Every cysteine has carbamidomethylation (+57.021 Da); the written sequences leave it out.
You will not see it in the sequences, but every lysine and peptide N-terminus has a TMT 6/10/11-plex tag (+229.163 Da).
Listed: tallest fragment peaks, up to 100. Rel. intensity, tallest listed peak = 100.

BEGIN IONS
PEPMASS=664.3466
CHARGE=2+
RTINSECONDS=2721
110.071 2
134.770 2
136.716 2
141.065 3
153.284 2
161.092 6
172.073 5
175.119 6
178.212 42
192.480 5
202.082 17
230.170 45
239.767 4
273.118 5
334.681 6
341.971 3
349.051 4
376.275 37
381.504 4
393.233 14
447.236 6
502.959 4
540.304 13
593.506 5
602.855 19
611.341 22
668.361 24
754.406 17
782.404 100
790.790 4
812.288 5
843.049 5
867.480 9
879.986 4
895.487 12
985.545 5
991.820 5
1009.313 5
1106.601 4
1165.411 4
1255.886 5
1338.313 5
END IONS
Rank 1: YFAGNLASGGAA (confident)
Monoisotopic mass: 1326.6771 Da | Error: +1.2 ppm | Share of listed intensity explained: 56% | Bond coverage: 7 of 11 | Observed mass: 1326.679 Da | Residues the ladder does not order: A7-G10
What each peak is:
y2: 161.09
b1: 393.23
b2: 540.30
b3: 611.34
b4: 668.36
b5: 782.40
b6: 895.49
a5: 754.41
internal SGG: 202.08
internal ASGG: 273.12
tag ion: 230.17

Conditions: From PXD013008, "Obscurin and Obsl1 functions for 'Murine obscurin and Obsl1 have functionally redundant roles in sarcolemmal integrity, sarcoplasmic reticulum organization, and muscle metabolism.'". This sample is of Mus musculus origin. The study asks what unique and redundant roles obscurin and its homolog Obsl1 play in skeletal muscle, using obscurin knockout, muscle-specific Obsl1 knockout and double knockout mice. Tibialis anterior and soleus muscle proteomes were compared between control and knockout genotypes using isobaric labelling with all genotypes multiplexed in one set per muscle. Experimental condition: run type: fraction series; material: tibialis anterior muscle. Enzymatic digestion was performed using trypsin. MS instrument: LTQ Orbitrap Elite | fragmentation: HCD.